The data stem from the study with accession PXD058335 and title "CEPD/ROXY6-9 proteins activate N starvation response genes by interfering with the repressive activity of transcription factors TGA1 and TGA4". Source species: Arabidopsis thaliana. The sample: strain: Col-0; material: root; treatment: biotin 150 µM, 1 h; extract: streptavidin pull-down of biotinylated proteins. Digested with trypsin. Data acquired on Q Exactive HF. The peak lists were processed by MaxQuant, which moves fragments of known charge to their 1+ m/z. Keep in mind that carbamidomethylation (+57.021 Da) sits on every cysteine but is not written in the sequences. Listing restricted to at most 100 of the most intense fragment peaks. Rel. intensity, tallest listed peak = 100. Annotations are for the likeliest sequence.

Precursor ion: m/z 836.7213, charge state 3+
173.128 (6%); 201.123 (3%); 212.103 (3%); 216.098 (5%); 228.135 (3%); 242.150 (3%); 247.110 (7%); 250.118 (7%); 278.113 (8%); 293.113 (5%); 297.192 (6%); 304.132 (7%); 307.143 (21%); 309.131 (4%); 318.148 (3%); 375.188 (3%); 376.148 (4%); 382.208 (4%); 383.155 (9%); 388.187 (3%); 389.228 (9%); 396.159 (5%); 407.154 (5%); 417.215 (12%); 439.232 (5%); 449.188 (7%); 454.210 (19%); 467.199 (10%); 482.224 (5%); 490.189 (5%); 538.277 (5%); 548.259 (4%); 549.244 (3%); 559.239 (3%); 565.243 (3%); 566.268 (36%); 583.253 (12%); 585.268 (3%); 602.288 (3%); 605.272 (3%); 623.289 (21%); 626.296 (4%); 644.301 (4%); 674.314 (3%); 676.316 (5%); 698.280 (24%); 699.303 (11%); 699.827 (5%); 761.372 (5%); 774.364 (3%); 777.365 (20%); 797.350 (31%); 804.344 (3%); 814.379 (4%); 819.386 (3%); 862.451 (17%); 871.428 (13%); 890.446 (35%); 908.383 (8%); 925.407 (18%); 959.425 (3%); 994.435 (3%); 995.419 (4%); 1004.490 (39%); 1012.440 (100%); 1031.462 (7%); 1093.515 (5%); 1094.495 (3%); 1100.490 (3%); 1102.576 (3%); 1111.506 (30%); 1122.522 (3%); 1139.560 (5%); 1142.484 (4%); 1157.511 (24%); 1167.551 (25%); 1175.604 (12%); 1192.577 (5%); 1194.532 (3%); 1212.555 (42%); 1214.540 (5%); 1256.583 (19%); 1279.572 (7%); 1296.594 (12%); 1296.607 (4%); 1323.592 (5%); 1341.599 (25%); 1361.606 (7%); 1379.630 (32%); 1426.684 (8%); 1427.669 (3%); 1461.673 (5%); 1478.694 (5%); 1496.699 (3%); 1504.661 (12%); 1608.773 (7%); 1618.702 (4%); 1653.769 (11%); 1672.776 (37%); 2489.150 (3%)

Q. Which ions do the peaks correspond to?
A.
307.14 y2+
454.21 y3+
583.25 y4+
698.28 y5+
797.35 y6+
925.41 y7+
1012.44 y8+
1111.51 y9+
1212.56 y10+
1341.60 y11+
1504.66 y12+
1618.70 y13+
309.13 b3+
396.16 b4+
467.20 b5+
566.27 b6+
623.29 b7+
777.37 b9+
890.45 b10+
1004.49 b11+
1167.55 b12+
1296.59 b13+
1496.70 b15+
565.24 y4-H2O+
908.38 y7-NH3+
994.44 y8-H2O+
995.42 y8-NH3+
1323.59 y11-H2O+
449.19 b5-H2O+
548.26 b6-H2O+
549.24 b6-NH3+
605.27 b7-H2O+
1279.57 b13-NH3+
1379.63 b14-H2O+
1478.69 b15-H2O+
862.45 a10+
1139.56 a12+
173.13 int. TV-CO
201.12 int. TV
212.10 int. GPG
216.10 int. SQ
228.14 int. IN
250.12 int. NY-CO
278.11 int. NY
293.11 int. YE
382.21 int. PGIN
407.15 int. NYE
674.31 int. PGINYE

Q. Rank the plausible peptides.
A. {"GNHSAVGPGINYETVSQVDEFCK": "99%"}

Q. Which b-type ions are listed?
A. b3, b4, b5, b6, b7, b9, b10, b11, b12, b13 and b15.

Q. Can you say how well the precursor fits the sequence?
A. Calculated m/z: 836.7202; error: +1.3 ppm.

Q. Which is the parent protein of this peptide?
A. Acetyl-CoA carboxylase 1 (ACC1, Q38970), residues 7 to 29; it is shared, with other genes numbering 3.

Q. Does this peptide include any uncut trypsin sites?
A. It has none.